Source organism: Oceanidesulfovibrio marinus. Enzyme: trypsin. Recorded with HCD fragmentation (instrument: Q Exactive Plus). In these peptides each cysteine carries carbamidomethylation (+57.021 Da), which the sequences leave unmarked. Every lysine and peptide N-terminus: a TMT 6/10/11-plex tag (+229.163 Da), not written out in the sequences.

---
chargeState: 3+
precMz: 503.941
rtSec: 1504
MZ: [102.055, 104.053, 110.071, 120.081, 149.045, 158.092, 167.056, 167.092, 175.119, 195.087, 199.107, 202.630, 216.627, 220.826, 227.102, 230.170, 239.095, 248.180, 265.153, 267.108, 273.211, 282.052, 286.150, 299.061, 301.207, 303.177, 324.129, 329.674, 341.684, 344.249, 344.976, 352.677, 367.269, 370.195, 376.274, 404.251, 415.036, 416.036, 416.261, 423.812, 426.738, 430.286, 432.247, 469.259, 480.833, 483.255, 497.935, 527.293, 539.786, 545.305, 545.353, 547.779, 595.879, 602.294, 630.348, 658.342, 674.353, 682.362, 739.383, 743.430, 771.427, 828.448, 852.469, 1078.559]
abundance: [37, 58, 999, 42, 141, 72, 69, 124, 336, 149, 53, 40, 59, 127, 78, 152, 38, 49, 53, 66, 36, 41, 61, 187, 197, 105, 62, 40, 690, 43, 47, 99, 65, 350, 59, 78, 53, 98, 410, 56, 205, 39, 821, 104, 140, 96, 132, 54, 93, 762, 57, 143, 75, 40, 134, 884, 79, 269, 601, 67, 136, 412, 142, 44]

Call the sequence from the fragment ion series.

The precursor is at m/z 503.941, its charge is 3+, and its neutral mass is 1508.801 Da.

Beginning at water plus a proton (19.018), read the y ions from the C-terminus:
y1 175.119: +156.101 = R
y2 303.177: +128.058 = Q
y3 416.261: +113.084 = L/I
y4 545.305: +129.044 = E
y5 682.362: +137.057 = H
y6 739.383: +57.021 = G
y7 852.469: +113.086 = L/I
y9 1078.559: +226.090 = maybe E + P; order not shown
The last y ion falls 431.25 short of MH+, which corresponds to maybe A + M, or T + T, after taking off the terminal +229.16; order not shown

Reading the b ions from the N-terminus, with a proton (1.007) as the start:
b1 301.207: +300.200 = A with the terminal +229.16
b2 432.247: +131.040 = M
b4 658.342: +226.095 = maybe E + P; order not shown
b5 771.427: +113.085 = L/I
b6 828.448: +57.021 = G

These singly charged ions give only part of the sequence: AM(226.095 Da)LGHELQR. I and L are not distinguished.

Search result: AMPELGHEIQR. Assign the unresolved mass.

226.095 Da is PE, whose residues add up to 226.095.
The peptide's calculated mass is 1508.797 Da.

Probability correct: 0.99
Peak labels:
- 102.06: imm. E
- 104.05: imm. M
- 110.07: imm. H
- 158.09: y1-17
- 167.09: internal GH-28
- 175.12: y1
- 195.09: internal GH
- 199.11: internal PE-28
- 227.10: internal PE
- 230.17: tag ion
- 267.11: internal HE
- 273.21: a1
- 286.15: y2-17
- 301.21: b1
- 303.18: y2
- 324.13: internal GHE
- 341.68: y5^2
- 370.20: y6^2
- 404.25: a2
- 416.26: y3
- 426.74: y7^2
- 432.25: b2
- 483.26: b7^2
- 497.94: prec-18^3
- 527.29: y4-18
- 539.79: y9^2
- 545.31: y4
- 547.78: b8^2
- 630.35: a4
- 658.34: b4
- 682.36: y5
- 739.38: y6
- 743.43: a5
- 771.43: b5
- 828.45: b6
- 852.47: y7
- 1078.56: y9